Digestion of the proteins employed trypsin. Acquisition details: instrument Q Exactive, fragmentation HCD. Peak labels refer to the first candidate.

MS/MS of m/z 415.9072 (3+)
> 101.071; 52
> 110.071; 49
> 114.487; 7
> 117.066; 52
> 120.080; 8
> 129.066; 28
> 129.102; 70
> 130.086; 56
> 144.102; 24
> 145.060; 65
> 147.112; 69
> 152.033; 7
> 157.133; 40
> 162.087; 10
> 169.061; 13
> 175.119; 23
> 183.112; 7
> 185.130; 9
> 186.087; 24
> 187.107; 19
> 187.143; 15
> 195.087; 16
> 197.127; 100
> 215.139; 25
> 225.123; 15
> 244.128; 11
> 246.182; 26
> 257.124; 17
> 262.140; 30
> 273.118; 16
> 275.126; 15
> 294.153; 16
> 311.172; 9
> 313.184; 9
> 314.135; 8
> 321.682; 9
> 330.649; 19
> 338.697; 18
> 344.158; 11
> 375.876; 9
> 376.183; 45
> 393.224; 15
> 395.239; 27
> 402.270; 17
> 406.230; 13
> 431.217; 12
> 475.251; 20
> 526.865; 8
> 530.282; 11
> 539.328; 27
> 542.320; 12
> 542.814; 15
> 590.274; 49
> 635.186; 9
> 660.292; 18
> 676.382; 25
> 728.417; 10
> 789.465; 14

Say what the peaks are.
{"y1 +K": 147.112, "y2 +V": 246.182, "y4 +GV": 402.270, "y5 +H": 539.328, "y6 +H": 676.382, "y6++": 338.697, "y7 +I": 789.465, "y7++": 395.239, "b2 +SG": 145.060, "b3 +Q": 273.118, "b4 +A": 344.158, "y1-H2O": 129.102, "y1-NH3": 130.086, "y10-NH3++": 542.814, "a2": 117.066, "int GQA": 257.124, "int HGV": 294.153, "int QAI": 313.184, "int HGVV": 393.224, "int HHGV": 431.217, "imm. Q": 101.071, "imm. H": 110.071}

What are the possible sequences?
SGQAIIHHGVVK (99%)

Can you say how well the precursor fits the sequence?
The calculated m/z equals 415.9069; accordingly, the error equals +0.7 ppm.

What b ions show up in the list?
b2, b3 and b4.